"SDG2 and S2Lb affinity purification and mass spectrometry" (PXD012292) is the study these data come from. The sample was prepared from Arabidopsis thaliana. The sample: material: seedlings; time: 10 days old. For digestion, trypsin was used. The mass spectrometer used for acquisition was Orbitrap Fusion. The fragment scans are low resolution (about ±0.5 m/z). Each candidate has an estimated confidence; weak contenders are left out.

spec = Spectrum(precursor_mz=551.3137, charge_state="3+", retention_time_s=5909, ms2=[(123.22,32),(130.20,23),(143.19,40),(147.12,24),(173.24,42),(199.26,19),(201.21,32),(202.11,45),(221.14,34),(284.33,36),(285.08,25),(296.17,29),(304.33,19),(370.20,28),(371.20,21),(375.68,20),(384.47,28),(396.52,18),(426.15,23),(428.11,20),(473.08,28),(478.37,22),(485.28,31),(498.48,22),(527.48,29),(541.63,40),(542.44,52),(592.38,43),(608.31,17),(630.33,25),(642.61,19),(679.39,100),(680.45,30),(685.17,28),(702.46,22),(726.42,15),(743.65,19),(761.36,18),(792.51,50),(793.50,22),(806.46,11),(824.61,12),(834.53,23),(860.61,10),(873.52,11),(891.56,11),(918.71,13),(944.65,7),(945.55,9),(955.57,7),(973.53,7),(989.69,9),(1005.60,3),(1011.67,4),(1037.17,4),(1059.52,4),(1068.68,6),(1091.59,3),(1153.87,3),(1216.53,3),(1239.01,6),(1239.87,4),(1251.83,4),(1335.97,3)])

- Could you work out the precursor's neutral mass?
  By the relation M = (m/z − 1.00728) × 3, M is 1650.919 Da.

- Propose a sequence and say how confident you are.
  SLNVFSLVISGTSSLK (99%)

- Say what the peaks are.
  y1-NH3 at 130.20 | y1 at 147.12 | a2 at 173.24 | b2 at 201.21 | b9-H2O++ at 478.37 | y6 at 592.38 | b6-H2O at 630.33 | y7 at 679.39 | y7 isotope at 680.45 | y14++ at 726.42 | b7 at 761.36 | y8 at 792.51 | y8 isotope at 793.50 | b8 at 860.61 | y9-H2O at 873.52 | y9 at 891.56 | b9-H2O at 955.57 | b9 at 973.53 | y11 at 1091.59

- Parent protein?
  GMP synthase [glutamine-hydrolyzing] (At1g63660, Q9CAD1), residues 30 to 45 (not unique: other genes encoding it, 3).